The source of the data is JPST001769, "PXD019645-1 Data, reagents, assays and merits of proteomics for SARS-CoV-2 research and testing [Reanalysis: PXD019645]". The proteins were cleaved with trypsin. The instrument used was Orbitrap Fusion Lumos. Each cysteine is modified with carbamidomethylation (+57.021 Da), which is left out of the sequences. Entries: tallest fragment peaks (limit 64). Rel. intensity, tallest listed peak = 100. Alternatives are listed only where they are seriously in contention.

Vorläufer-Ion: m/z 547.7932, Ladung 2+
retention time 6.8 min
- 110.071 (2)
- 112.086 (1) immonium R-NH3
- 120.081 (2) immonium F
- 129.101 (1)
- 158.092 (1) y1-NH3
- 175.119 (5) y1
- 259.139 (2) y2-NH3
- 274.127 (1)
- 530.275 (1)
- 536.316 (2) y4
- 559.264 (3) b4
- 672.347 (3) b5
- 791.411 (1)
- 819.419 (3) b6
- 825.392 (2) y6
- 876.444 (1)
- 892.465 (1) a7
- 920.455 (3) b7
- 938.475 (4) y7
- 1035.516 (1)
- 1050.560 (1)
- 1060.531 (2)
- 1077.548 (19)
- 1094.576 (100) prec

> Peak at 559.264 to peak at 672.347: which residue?
A residue mass of 113.084, that of leucine or isoleucine (L/I), matches the observed gap of 113.083.

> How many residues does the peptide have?
8 amino acid residues.

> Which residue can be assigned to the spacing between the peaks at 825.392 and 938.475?
The gap is 113.083, which matches leucine or isoleucine (L/I), residue mass 113.084.

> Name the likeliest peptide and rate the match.
1) RLCEIFTR: very high, 99%

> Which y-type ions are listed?
y1, y4, y6 and y7.

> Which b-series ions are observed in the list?
b4, b5, b6 and b7.